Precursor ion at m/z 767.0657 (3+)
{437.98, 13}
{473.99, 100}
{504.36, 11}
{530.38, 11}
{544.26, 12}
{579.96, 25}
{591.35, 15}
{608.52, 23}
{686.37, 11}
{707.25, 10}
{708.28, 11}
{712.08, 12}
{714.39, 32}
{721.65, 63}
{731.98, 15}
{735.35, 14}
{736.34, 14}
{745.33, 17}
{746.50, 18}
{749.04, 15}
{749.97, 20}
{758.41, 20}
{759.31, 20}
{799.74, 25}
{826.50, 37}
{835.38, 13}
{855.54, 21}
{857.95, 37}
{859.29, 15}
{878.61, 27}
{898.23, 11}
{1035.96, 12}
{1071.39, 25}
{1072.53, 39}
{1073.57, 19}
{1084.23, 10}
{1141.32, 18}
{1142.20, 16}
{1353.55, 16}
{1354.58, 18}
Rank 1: [TMT6plex]-SAASREDLVGPEVGASPQSGR (0.99)
Modified residues: a TMT 6/10/11-plex tag on the N-terminus
Molecular formula: C92[13C]4H160N29[15N]O35
Calculated monoisotopic mass: 2298.1767 Da
Precursor mass error: -0.6 ppm
Matched intensity: 45%
Bonds covered: 8 of 20
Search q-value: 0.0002
From protein: Ras-specific guanine nucleotide-releasing factor RalGPS2 (RALGPS2, Q86X27)
Assigned peaks: b7^2+ (473.99), b8^2+ (530.38), y5 (544.26), b9^2+ (579.96), b12^2+ (721.65), y15^2+ (735.35), b14^2+ or y16^2+ (799.74), b15^2+ (835.38), y9 (857.95), b16^2+ (878.61), y11 (1084.23), y12 (1141.32), y12 iso1 (1142.20), y14 (1353.55)

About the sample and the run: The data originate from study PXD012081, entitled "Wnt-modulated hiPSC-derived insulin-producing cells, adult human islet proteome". Sample: Homo sapiens. The study tests whether modulating Wnt signalling (WNT3A, WNT4, WNT5A, WNT5B, WNT5A plus WNT5B, or the tankyrase inhibitor G007-LK) helps hiPSC-derived stage 7 insulin-producing cells mature toward adult human islets. Cells from three hiPSC lines at stages S6, S7 day 7, S7 day 14 and Wnt-modulated S7 cells, together with pooled adult human islets, were compared by TMT 11-plex global proteomics. Each LC-MS run is one basic-pH fraction of a multiplexed pool, so each run holds all conditions. Experimental condition: run type: fraction series; material: hiPSC-derived pancreatic endocrine cells and adult pancreatic islets (mixed in TMT pool); extract: basic pH reversed-phase peptide fraction. Proteins were proteolysed with trypsin. Fragmentation was carried out by CID, with Orbitrap Fusion as the instrument. Fragment masses are of low resolution, good to about 0.5 m/z.